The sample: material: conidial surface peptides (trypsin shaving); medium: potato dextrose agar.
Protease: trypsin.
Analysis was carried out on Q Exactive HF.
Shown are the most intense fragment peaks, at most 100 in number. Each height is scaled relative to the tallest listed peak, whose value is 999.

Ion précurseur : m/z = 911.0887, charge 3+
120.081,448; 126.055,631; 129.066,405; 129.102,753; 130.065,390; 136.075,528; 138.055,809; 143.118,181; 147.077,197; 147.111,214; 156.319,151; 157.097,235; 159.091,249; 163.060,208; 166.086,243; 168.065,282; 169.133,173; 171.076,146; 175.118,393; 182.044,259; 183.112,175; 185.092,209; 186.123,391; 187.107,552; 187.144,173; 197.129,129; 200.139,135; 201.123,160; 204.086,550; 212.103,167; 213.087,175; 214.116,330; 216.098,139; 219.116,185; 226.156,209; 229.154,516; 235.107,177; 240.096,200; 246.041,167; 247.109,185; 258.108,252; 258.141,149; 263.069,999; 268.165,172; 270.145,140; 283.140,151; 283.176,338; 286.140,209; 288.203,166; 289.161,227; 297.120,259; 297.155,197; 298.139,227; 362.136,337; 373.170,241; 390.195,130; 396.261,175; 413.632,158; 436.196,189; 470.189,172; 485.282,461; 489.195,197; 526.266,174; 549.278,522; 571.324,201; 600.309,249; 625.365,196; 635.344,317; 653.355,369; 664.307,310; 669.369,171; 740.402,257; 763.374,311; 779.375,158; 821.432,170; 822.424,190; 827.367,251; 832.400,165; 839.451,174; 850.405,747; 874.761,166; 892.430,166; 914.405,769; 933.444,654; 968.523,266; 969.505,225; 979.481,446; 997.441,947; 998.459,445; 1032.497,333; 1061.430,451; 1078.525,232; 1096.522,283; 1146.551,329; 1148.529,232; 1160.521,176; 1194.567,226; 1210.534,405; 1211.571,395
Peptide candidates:
1. EQGPKIWSSVDMVNVM(ox)SYDLM(ox)NR: 0.98
Calculated mass: 2730.2452 Da; Explained intensity: 31%; Bonds covered: 10 of 22; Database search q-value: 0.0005; Order not fixed by the main ion series: E1-Q2, G3-I6, W7-V15
Annotated peaks: 997.44 -> y8-CH4SO, 914.41 -> y7, 850.41 -> y7-CH4SO, 136.08 -> imm Y, 549.28 -> y4, 485.28 -> y4-CH4SO, 1061.43 -> y8, 175.12 -> y1, 653.36 -> b6, 283.18 -> internal GPK, 635.34 -> b6-H2O, 763.37 -> y6-CH4SO, 664.31 -> y5, 297.12 -> b3-H2O, 258.11 -> b2, 827.37 -> y6, 159.09 -> imm W, 600.31 -> y5-CH4SO, 1148.53 -> b20²⁺, 289.16 -> y2, 240.10 -> b2-H2O, 625.37 -> a6, 436.20 -> y3, 396.26 -> internal GPKI, 821.43 -> b7-H2O, 283.14 -> internal QGP